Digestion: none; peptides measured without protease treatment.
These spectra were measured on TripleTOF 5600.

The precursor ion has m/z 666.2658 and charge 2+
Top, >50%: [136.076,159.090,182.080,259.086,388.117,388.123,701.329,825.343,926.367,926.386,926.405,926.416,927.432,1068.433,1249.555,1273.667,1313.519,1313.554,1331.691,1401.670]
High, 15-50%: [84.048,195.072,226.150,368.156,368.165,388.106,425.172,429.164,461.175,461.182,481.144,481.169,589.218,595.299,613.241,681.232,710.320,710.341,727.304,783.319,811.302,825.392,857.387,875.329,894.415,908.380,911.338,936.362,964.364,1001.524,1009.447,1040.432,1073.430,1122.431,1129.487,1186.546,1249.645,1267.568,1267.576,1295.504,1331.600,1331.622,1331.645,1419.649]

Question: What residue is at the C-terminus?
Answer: Tyrosine, i.e. Y.

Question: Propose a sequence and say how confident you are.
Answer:
- EEM[Oxidation]TDDRAWY (confident)

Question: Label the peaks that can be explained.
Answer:
imm(Y) 136.08
imm(W) 159.09
y_1 182.08
b_2 259.09
y_2 368.16
b_3-18 388.12
y_4 595.30
y_5 710.32
y_6 825.34
b_7-18 875.33
y_7-18 908.38
y_7 926.41
a_8 936.36
b_8 964.36
y_8 1073.43

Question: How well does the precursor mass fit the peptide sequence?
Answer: The error is +2.6 ppm, given a calculated m/z of 666.2641.

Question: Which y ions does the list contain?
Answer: y1, y2, y4, y5, y6, y7 and y8.